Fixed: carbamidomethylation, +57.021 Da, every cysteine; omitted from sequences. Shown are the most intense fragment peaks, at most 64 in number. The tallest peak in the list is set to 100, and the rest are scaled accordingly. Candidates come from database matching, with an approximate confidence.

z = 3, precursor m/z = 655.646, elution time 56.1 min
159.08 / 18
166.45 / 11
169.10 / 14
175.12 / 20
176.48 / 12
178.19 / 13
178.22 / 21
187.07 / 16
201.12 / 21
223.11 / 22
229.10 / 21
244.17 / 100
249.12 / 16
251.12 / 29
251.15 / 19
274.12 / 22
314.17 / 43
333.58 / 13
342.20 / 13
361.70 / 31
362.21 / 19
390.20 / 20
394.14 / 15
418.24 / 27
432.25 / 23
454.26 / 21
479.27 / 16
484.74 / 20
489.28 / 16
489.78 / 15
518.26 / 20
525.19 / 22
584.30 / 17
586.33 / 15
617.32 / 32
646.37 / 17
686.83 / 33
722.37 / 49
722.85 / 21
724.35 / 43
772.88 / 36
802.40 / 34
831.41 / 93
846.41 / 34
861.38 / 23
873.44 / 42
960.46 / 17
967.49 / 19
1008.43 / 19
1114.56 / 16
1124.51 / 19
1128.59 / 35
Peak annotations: {"251.12": "y4-NH3(2+)", "274.12": "b3", "390.20": "y3", "518.26": "y4", "617.32": "y5", "686.83": "y12(2+)", "724.35": "b14(2+)", "772.88": "y14(2+)", "846.41": "y15(2+)", "967.49": "y8", "1114.56": "y9"}
Candidates, best first: {"AAMFTAGSNFNHVVQNEK": "90%"}
Calculated mass: 1963.9210 Da
Matched intensity: 23%
Bond coverage: 8 of 17
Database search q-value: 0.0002
Protein match: Protein-S-isoprenylcysteine O-methyltransferase (ICMT, O60725)
Location: 176-193
Protein's organism: Homo sapiens
Stretches of unproven order: A1-M3, T5-A6, G7-N9, N11-V13, N16-K18

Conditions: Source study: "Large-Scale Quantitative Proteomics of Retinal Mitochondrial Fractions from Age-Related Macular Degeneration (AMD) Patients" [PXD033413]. organism=Homo sapiens. Sample conditions: material: retinal pigment epithelium, organelle-enriched fraction; clinical group: early AMD (Minnesota Grading System stage 2). Cleavage enzyme: trypsin. For these measurements the instrument was Orbitrap Fusion Lumos.